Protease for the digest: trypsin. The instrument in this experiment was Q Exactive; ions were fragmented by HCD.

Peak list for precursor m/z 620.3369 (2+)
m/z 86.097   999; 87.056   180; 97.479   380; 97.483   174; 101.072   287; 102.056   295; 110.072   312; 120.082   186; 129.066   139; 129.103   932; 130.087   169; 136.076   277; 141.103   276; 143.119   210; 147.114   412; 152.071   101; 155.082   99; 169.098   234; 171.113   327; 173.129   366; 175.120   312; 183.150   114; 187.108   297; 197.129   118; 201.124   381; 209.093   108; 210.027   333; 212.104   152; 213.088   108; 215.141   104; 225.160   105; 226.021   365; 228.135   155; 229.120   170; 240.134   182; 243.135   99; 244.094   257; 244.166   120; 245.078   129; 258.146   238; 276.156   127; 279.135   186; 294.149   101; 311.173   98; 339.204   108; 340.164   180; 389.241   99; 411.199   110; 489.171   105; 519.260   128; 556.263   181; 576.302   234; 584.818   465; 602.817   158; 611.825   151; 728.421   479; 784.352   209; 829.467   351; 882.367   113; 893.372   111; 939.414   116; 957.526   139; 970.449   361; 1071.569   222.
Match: APNQTPELLEK (almost certain)
Molecular formula: C54H90N14O19
Theoretical neutral mass: 1238.6507 Da
Precursor mass error: +6.9 ppm
Matched intensity: 45%
Precursor neutral mass: 1238.659 Da
Identified fragments:
y1	147.114
y2	276.156
y3	389.241
y6	728.421
y7	829.467
y8	957.526
y9	1071.569
y10 2+	584.818
b2	169.098
b4	411.199
y1-H2O	129.103
y1-NH3	130.087
y2-H2O	258.146
y10-NH3 2+	576.302
a2	141.103
parent-NH3 2+	611.825
PNQ internal	340.164
Imm-L/I	86.097
Imm-N	87.056
Imm-Q	101.072
Imm-E	102.056